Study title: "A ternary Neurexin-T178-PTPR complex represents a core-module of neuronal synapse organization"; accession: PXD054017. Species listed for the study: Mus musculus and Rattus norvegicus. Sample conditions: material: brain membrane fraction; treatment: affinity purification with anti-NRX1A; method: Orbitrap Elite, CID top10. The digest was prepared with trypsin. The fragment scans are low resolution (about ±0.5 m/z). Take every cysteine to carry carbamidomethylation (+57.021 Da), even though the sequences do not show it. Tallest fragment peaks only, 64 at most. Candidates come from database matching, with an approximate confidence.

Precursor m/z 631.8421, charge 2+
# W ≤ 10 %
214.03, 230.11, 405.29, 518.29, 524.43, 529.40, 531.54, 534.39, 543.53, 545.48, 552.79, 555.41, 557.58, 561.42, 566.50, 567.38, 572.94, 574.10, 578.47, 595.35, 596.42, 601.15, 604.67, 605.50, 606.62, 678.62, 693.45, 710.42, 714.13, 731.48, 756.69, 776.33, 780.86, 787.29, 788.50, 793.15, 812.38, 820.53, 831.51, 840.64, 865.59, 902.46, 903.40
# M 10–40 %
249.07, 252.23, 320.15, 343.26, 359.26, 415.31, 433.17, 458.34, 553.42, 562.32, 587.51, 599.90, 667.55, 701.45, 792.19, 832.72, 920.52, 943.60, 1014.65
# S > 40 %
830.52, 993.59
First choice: TM[+15.9949]ALYNPIPVK (0.98)
Matched intensity: 41%
Bonds covered: 6 of 10
Residues the ladder does not order: T1-M2, P7-I8, P9-K11
Annotation: 343.26 [y3] | 553.42 [y5] | 667.55 [y6] | 830.52 [y7] | 943.60 [y8] | 1014.65 [y9] | 249.07 [b2] | 320.15 [b3] | 433.17 [b4] | 596.42 [b5] | 710.42 [b6] | 920.52 [b8] | 415.31 [b4-H2O] | 902.46 [b8-H2O] | 405.29 [a4] | 831.51 [y7 iso1]